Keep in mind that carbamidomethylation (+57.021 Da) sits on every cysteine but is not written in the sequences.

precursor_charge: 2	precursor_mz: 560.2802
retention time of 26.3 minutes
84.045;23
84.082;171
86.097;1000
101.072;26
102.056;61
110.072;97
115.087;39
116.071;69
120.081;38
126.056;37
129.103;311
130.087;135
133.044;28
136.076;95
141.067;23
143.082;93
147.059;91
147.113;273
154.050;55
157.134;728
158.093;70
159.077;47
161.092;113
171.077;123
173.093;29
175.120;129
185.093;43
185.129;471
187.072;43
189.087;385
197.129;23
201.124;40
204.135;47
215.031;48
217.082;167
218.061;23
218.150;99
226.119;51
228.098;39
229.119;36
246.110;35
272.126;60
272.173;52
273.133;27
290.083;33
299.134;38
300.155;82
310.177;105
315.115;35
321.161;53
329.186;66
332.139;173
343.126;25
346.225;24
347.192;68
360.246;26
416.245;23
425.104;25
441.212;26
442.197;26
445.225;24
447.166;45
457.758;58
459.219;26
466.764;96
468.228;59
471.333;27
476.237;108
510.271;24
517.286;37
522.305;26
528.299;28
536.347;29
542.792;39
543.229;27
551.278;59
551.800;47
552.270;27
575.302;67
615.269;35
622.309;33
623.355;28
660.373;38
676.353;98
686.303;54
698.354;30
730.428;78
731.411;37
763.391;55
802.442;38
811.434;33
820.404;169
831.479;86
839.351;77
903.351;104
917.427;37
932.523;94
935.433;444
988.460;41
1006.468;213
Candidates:
#1 LADGSTVEEAK	firm
Formula: C46H78N12O20 | Share of listed intensity explained: 56% | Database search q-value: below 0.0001 | Protein: N-acetyl-gamma-glutamyl-phosphate reductase (NAG-PR, D8LSF8) | Taxon: Ectocarpus siliculosus
Ion assignments: y1 (147.11), y2 (218.15), y3 (347.19), y4 (476.24), y5 (575.30), y6 (676.35), y7 (763.39), y8 (820.40), y9 (935.43), y9++ (468.23), y10 (1006.47), b2 (185.13), b3 (300.16), y1-H2O (129.10), y1-NH3 (130.09), y2-NH3 (201.12), y3-H2O (329.19), y9-H2O (917.43), y9-H2O++ (459.22), y10-H2O (988.46), a2 (157.13), prec-H2O++ (551.28), internal AD-CO (159.08), internal AD (187.07), internal GST-H2O (228.10), internal VE (229.12), internal GST (246.11), E-H2O immonium (84.05), K-NH3 immonium (84.08), L/I immonium (86.10), E immonium (102.06)
Another precursor seems to contribute: STTTGHLIYK, 2+, precursor 560.80. Ions: b2 (189.09), y2 (310.18), y4 (536.35), y6 (730.43), b8 (811.43), y7 (831.48), y8 (932.52)

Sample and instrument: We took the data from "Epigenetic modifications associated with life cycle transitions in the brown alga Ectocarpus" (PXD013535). Species sampled: Ectocarpus siliculosus. The sample: strain: Ec32; material: histones from isolated nuclei; extract: acid-extracted histones, SDS-PAGE gel band, protease digest. Digestion: trypsin. Acquisition details: instrument Q Exactive HF-X, fragmentation HCD.